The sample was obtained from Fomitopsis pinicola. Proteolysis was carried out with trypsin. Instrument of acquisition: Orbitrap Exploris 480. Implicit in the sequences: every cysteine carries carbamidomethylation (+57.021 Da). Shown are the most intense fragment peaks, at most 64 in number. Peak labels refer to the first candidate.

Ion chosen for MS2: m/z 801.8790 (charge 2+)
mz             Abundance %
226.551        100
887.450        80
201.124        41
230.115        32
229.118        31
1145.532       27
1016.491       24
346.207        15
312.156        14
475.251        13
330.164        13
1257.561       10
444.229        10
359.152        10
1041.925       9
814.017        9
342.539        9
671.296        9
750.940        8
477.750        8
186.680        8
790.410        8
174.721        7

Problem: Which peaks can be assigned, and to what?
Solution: 201.12 a2; 229.12 b2; 230.12 int. TQ; 312.16 b3-H2O; 330.16 b3; 346.21 y3; 444.23 y8++; 475.25 y4; 887.45 y8; 1016.49 y9; 1145.53 y10; 1257.56 b11

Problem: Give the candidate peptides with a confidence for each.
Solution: DITQEEPSEVEAQK, confident

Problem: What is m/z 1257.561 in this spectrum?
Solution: Ion: b11. m/z: 1257.561. Corresponds to the first 11 residues (DITQEEPSEVE), charge 1+.